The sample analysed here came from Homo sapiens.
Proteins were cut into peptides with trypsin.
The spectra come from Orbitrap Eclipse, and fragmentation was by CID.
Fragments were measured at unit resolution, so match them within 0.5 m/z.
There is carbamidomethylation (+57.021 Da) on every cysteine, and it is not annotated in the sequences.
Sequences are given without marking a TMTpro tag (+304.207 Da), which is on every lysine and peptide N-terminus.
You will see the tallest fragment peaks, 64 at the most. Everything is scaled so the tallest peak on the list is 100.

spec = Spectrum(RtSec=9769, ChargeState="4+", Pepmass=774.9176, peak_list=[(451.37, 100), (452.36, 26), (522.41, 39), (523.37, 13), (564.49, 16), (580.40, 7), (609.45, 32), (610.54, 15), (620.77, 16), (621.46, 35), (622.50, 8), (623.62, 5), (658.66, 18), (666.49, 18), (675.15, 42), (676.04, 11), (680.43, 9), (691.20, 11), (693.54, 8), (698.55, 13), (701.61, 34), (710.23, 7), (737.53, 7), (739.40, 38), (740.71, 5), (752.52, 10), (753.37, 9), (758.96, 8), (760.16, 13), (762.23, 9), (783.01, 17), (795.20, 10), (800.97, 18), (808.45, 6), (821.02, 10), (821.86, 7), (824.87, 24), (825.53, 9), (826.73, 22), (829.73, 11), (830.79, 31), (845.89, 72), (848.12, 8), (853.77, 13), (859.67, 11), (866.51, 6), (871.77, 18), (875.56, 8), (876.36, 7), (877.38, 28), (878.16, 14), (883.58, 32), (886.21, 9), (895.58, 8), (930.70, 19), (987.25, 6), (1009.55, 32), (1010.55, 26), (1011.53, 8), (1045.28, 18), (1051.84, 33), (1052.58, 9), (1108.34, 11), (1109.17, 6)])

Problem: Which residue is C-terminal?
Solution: Lysine, symbol K.

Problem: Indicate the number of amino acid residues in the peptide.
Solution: 23 residues long.

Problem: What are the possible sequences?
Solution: QFIDSNPNQPLVILEMESGASAK
P(correct): 0.99

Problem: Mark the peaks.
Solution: y1 = 451.37, y1 M+1 = 452.36, y2 = 522.41, y2 M+1 = 523.37, b2 = 580.40, y3 = 609.45, y3 M+1 = 610.54, y4 = 680.43, b3 = 693.54, y5 = 737.53, b4 = 808.45, y13 2+ = 826.73, b12 2+ = 829.73, b13 2+ = 886.21, b5 = 895.58, y16-H2O 2+ = 987.25, b6 = 1009.55

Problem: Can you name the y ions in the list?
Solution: y1, y2, y3, y4, y5 and y13.

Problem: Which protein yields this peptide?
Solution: Alanine--tRNA ligase, cytoplasmic (AARS1, P49588), residues 847 to 869.

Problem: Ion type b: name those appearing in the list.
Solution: b2, b3, b4, b5, b6, b12 and b13.

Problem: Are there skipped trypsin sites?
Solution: Zero.